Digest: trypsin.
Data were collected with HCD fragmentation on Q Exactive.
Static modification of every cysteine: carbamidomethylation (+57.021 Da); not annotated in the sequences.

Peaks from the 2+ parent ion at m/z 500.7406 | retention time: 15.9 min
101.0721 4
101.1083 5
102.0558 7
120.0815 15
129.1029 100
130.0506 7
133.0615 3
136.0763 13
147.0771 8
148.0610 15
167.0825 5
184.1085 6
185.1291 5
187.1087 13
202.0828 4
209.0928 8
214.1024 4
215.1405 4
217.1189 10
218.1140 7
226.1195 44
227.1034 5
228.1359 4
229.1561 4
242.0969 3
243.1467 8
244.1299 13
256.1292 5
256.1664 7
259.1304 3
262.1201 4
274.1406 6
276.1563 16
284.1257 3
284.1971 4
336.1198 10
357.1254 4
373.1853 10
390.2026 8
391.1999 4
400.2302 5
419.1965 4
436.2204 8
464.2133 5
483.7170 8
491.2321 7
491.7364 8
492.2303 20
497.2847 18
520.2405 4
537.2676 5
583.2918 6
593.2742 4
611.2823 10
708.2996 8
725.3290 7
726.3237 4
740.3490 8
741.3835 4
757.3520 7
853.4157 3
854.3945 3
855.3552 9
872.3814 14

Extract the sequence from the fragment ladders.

The precursor m/z of 500.7406 at charge 2+ translates to a neutral mass of 999.467 Da.

y ladder, starting at 19.018 for water plus a proton, read from the C-terminus:
y1 148.0610: +129.0432 = E
y2 276.1563: +128.0953 = K
y3 390.2026: +114.0463 = N
y4 537.2676: +147.0650 = F
y6 757.3520: +220.0844 = a gap that could be G + Y
y7 872.3814: +115.0294 = D
From the last y ion to the whole peptide (MH+): 128.09 = K

b series, read from the N-terminus, starting from a proton (1.007):
b2 244.1299: +243.1226 = a gap that could be D + K, or R + S
b4 464.2133: +220.0834 = a gap that could be G + Y
b5 611.2823: +147.0690 = F
b6 725.3290: +114.0467 = N
b7 853.4157: +128.0867 = K
Last b ion to MH+ minus water: 129.05 = E

That gives KD(220.0834 Da)FNKE; these steps do not settle the rest.

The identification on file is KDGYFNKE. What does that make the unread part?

- GY: calculated 220.085, observed 220.0834
The whole peptide comes to 999.466 Da, against 999.467 measured.

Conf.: 99%
Ions assigned:
m/z 148.0610: y1
m/z 276.1563: y2
m/z 390.2026: y3
m/z 537.2676: y4
m/z 757.3520: y6
m/z 872.3814: y7
m/z 244.1299: b2
m/z 464.2133: b4
m/z 611.2823: b5
m/z 725.3290: b6
m/z 853.4157: b7
m/z 130.0506: y1-18
m/z 259.1304: y2-17
m/z 520.2405: y4-17
m/z 855.3552: y7-17
m/z 226.1195: b2-18
m/z 227.1034: b2-17
m/z 284.1257: b3-17
m/z 593.2742: b5-18
m/z 708.2996: b6-17
m/z 101.1083: a1
m/z 436.2204: a4
m/z 583.2918: a5
m/z 491.7364: precursor-18^2+
m/z 492.2303: precursor-17^2+
m/z 243.1467: int. NK
m/z 262.1201: int. FN
m/z 336.1198: int. DGY
m/z 102.0558: imm. E
m/z 120.0815: imm. F
m/z 136.0763: imm. Y